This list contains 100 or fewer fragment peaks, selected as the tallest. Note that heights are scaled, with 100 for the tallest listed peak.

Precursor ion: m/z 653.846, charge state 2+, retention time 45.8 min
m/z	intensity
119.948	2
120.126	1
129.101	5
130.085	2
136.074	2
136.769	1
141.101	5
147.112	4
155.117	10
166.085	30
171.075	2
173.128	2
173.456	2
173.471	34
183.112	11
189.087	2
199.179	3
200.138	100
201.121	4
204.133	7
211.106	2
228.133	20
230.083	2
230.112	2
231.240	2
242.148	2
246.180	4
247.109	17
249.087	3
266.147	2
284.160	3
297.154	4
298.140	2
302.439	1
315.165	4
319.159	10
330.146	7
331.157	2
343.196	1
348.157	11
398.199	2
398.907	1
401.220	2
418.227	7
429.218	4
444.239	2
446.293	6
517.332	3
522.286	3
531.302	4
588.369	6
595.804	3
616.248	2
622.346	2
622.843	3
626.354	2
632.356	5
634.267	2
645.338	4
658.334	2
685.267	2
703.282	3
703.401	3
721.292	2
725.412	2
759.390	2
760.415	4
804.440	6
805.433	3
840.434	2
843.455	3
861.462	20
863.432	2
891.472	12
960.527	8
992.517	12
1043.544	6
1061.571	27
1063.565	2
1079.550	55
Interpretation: NISTSTDAASIVK - confident
Calculated monoisotopic mass: 1305.6776 Da
Matched intensity: 48%
Bond coverage: 10 of 12
Identified fragments:
200.138 → a2
1079.550 → y11
228.133 → b2
992.517 → y10
891.472 → y9
183.112 → internal-IS-H2O
588.369 → y6
804.440 → y8
446.293 → y4
129.101 → y1-H2O
147.112 → y1
246.180 → y2
315.165 → b3
201.121 → internal-IS
297.154 → b3-H2O
517.332 → y5
703.401 → y7
230.112 → internal-AAS
211.106 → b2-NH3
171.075 → internal-ST-H2O
189.087 → internal-ST
173.128 → internal-IS-CO
130.085 → y1-NH3
398.199 → b4-H2O
298.140 → b3-NH3
343.196 → y7-H2O^2+
Looks chimeric with: VM(ox)TVTQTLVDGK/2 at m/z 654.35, with y2 204.133, b2 247.109, y3 319.159, b3 348.157, y4 418.227, y6 632.356, y7 760.415, y8 861.462, y9 960.527, y10 1061.571

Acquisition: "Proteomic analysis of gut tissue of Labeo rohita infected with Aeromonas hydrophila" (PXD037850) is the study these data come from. Source species: Labeo rohita. The sample: material: intestine tissue; treatment: vehicle (PBS injection); time: 48 hours post infection. The enzyme used for digestion was trypsin. Fragmentation: HCD; instrument: Orbitrap Fusion.